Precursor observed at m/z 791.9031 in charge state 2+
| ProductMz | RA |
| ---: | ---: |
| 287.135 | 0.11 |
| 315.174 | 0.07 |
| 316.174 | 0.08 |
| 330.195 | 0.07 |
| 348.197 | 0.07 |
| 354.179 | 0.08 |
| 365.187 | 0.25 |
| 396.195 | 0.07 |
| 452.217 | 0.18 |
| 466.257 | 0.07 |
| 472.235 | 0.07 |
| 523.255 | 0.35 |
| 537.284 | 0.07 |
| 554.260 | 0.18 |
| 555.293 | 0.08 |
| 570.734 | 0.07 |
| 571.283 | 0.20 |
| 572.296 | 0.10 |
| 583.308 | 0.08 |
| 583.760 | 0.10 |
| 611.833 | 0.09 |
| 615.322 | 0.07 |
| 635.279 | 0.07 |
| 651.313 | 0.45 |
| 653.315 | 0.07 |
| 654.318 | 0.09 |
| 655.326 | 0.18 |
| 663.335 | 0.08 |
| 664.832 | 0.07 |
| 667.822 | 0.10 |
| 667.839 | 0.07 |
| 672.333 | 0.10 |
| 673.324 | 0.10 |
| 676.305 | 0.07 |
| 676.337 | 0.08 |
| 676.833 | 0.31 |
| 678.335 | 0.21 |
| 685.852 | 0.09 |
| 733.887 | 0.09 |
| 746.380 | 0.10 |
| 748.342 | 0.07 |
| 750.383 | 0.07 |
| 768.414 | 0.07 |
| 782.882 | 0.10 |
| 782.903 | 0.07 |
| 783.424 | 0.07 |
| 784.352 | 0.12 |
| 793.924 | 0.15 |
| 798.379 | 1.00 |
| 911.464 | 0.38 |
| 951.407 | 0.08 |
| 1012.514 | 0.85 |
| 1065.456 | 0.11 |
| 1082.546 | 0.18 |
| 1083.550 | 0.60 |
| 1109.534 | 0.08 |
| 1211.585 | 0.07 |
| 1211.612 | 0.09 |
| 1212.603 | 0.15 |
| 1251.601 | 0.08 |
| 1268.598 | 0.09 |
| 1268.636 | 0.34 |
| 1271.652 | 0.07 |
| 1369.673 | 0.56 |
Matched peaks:
y3 +SMK	365.19
y4 +S	452.22
y5 +A	523.26
y6 +Q	651.31
y7 +F	798.38
y8 +L	911.46
y9 +T	1012.51
y10 +A	1083.55
y11 +Q	1211.61
y12 +G	1268.64
y13 +T	1369.67
b6	571.28
b7 +T	672.33
y12-NH3	1251.60
y13-H2O^2+	676.34
y13-NH3^2+	676.83
b4-H2O	354.18
b6-NH3	554.26
b7-H2O	654.32
TGQ internal	287.14
Putative peptide: NVTGQATLFQASSMK
Posterior probability: 0.99
Not ruled out: nothing close
Modifications: none
Explained intensity: 61%
Backbone bonds with an ion: 11 of 14
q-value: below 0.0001
Precursor neutral mass: 1581.792 Da
Order not shown by the fragments: N1-V2, S13-K15

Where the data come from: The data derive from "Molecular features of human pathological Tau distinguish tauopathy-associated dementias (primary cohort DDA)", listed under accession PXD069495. The sample was obtained from Homo sapiens. Experimental condition: material: cerebral cortex; clinical group: chronic traumatic encephalopathy; extract: sarkosyl-insoluble fraction. The protease here was trypsin. The mass spectrometer was timsTOF Pro.